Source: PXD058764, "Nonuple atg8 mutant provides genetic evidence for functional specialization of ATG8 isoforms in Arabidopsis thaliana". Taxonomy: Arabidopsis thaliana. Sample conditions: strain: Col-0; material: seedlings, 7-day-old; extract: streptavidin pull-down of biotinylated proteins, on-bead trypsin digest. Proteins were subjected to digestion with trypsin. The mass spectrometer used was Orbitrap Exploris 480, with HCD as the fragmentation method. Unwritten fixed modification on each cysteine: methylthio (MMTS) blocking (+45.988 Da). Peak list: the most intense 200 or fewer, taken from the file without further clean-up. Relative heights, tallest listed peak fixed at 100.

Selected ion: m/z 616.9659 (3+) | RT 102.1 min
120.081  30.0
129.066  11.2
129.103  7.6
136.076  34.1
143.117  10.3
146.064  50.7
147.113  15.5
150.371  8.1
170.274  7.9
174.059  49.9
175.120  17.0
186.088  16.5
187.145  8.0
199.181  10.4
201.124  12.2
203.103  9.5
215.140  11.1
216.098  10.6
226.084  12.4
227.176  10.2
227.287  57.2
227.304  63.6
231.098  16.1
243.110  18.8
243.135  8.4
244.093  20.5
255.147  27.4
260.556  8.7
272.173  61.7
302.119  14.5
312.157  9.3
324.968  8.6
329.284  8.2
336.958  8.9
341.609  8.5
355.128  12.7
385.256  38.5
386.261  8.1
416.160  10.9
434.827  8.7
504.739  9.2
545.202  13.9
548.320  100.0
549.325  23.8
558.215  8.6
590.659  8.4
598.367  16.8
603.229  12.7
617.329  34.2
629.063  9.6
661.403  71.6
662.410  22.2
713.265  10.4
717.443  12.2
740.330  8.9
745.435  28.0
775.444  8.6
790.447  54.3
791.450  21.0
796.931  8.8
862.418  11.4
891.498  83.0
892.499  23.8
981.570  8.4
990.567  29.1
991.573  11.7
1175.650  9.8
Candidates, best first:
#1 [+42.0106]-MQNEEGQVTELYIPR (99%)
Elemental formula: C79H125N21O28S; Cleavages seen: 13 of 14; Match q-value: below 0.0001; Residues whose order the peaks leave open: G6-Q7
Peak labels: 136.076 is imm(Y) | 146.064 is a1 | 174.059 is b1 | 175.120 is y1 | 186.088 is internal GQ | 201.124 is internal VT | 203.103 is internal TE-CO | 215.140 is internal EL-CO | 216.098 is internal NE-CO | 226.084 is internal NE-H2O | 231.098 is internal TE | 243.110 is internal QN | 243.135 is internal EL | 244.093 is internal NE | 255.147 is y2-NH3 | 272.173 is y2 | 302.119 is b2 | 385.256 is y3 | 386.261 is y3 iso1 | 416.160 is b3 | 545.202 is b4 | 548.320 is y4 | 549.325 is y4 iso1 | 661.403 is y5 | 662.410 is y5 iso1 | 713.265 is b6-H2O | 790.447 is y6 | 791.450 is y6 iso1 | 891.498 is y7 | 892.499 is y7 iso1 | 990.567 is y8 | 991.573 is y8 iso1 | 1175.650 is y10